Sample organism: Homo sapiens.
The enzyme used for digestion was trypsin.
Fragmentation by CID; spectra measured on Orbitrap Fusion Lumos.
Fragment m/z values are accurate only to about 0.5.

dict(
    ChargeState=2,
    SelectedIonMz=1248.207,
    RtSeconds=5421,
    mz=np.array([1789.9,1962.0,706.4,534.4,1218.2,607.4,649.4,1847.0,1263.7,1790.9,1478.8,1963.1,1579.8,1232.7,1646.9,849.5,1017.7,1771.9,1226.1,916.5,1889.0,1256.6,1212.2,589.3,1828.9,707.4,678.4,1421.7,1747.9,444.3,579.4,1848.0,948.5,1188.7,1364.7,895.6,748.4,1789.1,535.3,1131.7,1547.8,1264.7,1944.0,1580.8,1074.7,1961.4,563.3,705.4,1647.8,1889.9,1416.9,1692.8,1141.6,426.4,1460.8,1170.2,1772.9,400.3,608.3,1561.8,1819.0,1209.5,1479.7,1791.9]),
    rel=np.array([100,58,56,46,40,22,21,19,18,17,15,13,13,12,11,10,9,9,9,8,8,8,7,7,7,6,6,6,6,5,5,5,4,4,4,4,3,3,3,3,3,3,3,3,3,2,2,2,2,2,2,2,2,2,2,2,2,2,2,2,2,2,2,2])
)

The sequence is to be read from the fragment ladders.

Given a precursor m/z of 1248.207 and a charge of 2+, the neutral mass equals 2494.399 Da.

In the y series, reading runs from the C-terminus and begins at water plus a proton (19.018):
y ion 534.4: +515.4 = an open gap
y ion 649.4: +115.0 = D
y ion 748.4: +99.0 = V
y ion 849.5: +101.1 = T
y ion 948.5: +99.0 = V
y ion 1263.7: +315.2 = perhaps E + W (order unknown)
y ion 1364.7: +101.0 = T
y ion 1421.7: +57.0 = G
y ion 1478.8: +57.1 = G
y ion 1579.8: +101.0 = T
y ion 1692.8: +113.0 = L/I
y ion 1789.9: +97.1 = P
y ion 1889.0: +99.1 = V
From: last y ion; to: whole peptide (MH+); difference: 606.4 = an open gap

b ions read from the N-terminal end; the starting point is a proton (1.007):
b2 444.3: +443.3 = perhaps D + V, or L/I + T, after taking off the terminal +229.16 (order unknown)
b3 607.4: +163.1 = Y
b4 706.4: +99.0 = V
b6 916.5: +210.1 = perhaps L/I + P (order unknown)
b7 1017.7: +101.2 = T
b8 1074.7: +57.0 = G
b9 1131.7: +57.0 = G
b10 1232.7: +101.0 = T
b12 1416.9: +184.2 = perhaps A + L/I, or P + S (order unknown)
b13 1547.8: +130.9 = M
b14 1646.9: +99.1 = V
b15 1747.9: +101.0 = T
b16 1847.0: +99.1 = V
b17 1962.0: +115.0 = D
How far from the last b ion to MH+ minus water? 515.4 = an open gap

Together the steps give {443.3}YVPLTGGT{184.2}MVTVD{515.4}, with each open stretch written as its mass. Read L as L or I.

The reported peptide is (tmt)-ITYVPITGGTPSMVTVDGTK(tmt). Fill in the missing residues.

Gap 443.3 -> (tmt)-IT (443.295)
Gap 184.2 -> PS (184.085)
Gap 515.4 -> GTK(tmt) (515.327)
Peptide mass: 2494.376 Da (calculated).

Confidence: 99%
Identified fragments: {"b2-H2O": 426.4, "b2": 444.3, "y3": 534.4, "y3 iso1": 535.3, "a3": 579.4, "b3-H2O": 589.3, "b3": 607.4, "b3 iso1": 608.3, "y4": 649.4, "a4": 678.4, "b4": 706.4, "b4 iso1": 707.4, "y5": 748.4, "y6": 849.5, "y16²⁺": 895.6, "b6": 916.5, "y7": 948.5, "b7": 1017.7, "b8": 1074.7, "b9": 1131.7, "b10": 1232.7, "y10": 1263.7, "y10 iso1": 1264.7, "y11": 1364.7, "b12": 1416.9, "y12": 1421.7, "y13-H2O": 1460.8, "y13": 1478.8, "y13 iso1": 1479.7, "b13": 1547.8, "y14-H2O": 1561.8, "y14": 1579.8, "y14 iso1": 1580.8, "b14": 1646.9, "b14 iso1": 1647.8, "y15": 1692.8, "b15": 1747.9, "y16-H2O": 1771.9, "y16": 1789.9, "y16 iso1": 1790.9, "a16": 1819.0, "b16-H2O": 1828.9, "b16": 1847.0, "b16 iso1": 1848.0, "y17": 1889.0, "y17 iso1": 1889.9, "b17-H2O": 1944.0, "b17": 1962.0, "b17 iso1": 1963.1}